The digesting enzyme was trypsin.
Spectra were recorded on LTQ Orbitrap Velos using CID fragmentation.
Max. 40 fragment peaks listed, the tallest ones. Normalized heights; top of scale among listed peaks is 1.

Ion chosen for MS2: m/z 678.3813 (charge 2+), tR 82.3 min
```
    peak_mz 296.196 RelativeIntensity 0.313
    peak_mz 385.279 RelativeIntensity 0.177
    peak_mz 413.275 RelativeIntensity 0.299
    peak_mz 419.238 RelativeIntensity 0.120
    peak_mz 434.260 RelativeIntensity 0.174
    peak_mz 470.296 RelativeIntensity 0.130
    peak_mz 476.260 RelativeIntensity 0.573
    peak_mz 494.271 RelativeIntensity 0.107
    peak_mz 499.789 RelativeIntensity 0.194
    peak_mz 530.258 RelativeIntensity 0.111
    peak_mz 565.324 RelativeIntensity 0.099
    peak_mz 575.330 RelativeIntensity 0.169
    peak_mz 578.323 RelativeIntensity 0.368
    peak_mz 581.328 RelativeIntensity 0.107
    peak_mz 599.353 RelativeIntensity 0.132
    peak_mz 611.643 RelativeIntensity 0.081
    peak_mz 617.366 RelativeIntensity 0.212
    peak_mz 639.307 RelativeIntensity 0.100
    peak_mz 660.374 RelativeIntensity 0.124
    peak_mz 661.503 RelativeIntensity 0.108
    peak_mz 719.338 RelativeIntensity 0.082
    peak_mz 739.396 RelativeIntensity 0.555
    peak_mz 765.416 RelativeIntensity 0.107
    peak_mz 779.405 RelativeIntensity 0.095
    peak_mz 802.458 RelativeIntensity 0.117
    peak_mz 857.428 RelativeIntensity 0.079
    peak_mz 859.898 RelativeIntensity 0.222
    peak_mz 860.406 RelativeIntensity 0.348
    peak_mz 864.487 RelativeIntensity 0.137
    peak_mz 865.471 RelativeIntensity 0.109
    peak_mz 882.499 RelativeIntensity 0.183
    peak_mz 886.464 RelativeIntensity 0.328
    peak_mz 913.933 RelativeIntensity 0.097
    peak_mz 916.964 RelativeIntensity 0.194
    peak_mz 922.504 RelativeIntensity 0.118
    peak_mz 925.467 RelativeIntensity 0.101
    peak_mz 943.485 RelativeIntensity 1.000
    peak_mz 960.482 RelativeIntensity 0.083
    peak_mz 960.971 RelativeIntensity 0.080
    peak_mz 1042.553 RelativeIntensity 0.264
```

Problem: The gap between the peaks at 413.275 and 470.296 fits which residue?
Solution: Delta = 57.021; match: glycine (G) (residue mass 57.021).

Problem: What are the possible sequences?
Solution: VTLVGFGTFSTVK
Assignment confidence: near certain

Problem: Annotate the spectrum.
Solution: 943.485 = y9; 739.396 = y7; 578.323 = y11++; 886.464 = y8; 296.196 = b3-H2O; 413.275 = b4; 1042.553 = y10; 617.366 = b6; 385.279 = a4; 434.260 = y4; 599.353 = b6-H2O; 470.296 = b5; 922.504 = b9; 581.328 = y5

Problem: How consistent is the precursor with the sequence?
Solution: Theoretical m/z 678.3821; mass error -1.2 ppm.

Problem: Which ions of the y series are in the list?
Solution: y4, y5, y7, y8, y9, y10 and y11.

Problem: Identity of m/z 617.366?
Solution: m/z 617.366 is due to b6, that is, the first 6 residues (VTLVGF), charge 1+.

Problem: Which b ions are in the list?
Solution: b4, b5, b6 and b9.